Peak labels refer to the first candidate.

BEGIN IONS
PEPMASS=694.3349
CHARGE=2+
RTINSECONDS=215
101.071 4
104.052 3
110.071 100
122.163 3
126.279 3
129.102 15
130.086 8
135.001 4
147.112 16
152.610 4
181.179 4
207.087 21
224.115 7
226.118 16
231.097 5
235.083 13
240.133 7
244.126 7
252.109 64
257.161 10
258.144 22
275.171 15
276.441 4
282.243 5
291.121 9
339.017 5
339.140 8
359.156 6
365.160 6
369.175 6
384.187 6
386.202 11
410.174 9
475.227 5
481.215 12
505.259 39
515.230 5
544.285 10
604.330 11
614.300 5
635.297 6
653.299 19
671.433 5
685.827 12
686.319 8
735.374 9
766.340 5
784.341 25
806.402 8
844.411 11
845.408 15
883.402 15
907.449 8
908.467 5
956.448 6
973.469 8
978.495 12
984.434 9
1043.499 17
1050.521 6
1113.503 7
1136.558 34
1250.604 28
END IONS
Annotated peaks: 147.11 y1 | 275.17 y2 | 505.26 y4 | 604.33 y5 | 735.37 y6 | 806.40 y7 | 907.45 y8 | 978.50 y9 | 1136.56 y11 | 1250.60 y12 | 252.11 b2 | 339.14 b3 | 410.17 b4 | 481.22 b5 | 653.30 b7 | 784.34 b8 | 883.40 b9 | 1113.50 b11 | 129.10 y1-H2O | 130.09 y1-NH3 | 257.16 y2-H2O | 258.14 y2-NH3 | 386.20 y3-H2O | 235.08 b2-NH3 | 635.30 b7-H2O | 224.12 a2 | 685.83 p-NH3(2+) | 231.10 int(TE) | 359.16 int(TEQ) | 101.07 imm Q | 104.05 imm M | 110.07 imm H
Putative peptide: HNSAATAMVTEQK, probability 0.99
Modified residues: none
Formula: C56H94N18O21S
Measured neutral mass: 1386.655 Da

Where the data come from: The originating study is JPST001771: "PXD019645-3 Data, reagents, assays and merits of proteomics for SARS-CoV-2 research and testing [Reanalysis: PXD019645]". Recorded for this sample: material: cells. Digestion of the proteins employed trypsin. Run on Orbitrap Fusion Lumos.